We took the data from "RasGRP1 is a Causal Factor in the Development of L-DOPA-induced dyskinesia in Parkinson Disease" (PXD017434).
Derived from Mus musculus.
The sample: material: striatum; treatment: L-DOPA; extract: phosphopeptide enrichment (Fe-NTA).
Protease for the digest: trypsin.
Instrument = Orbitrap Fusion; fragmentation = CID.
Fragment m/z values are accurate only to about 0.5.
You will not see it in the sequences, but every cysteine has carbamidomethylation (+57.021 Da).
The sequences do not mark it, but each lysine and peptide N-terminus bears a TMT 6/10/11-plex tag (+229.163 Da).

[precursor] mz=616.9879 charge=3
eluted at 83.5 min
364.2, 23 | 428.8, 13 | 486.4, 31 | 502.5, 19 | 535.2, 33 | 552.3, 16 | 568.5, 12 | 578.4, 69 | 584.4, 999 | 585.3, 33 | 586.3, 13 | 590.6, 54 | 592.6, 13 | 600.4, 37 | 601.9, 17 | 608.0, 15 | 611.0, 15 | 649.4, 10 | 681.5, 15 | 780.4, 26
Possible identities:
1. KAS(ph)EDVEYTLR (99%)
Matched intensity: 76%; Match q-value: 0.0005; From protein: Proton myo-inositol cotransporter (Slc2a13, Q3UHK1); Protein positions: 4-14; Order not shown by the fragments: K1-D5, V6-R11
Assigned peaks: {"b3-H3PO4(2+)": 364.2, "b5-H3PO4(2+)": 486.4, "prec-H3PO4(3+)": 584.4, "b7-H3PO4(2+)": 600.4, "y6": 780.4}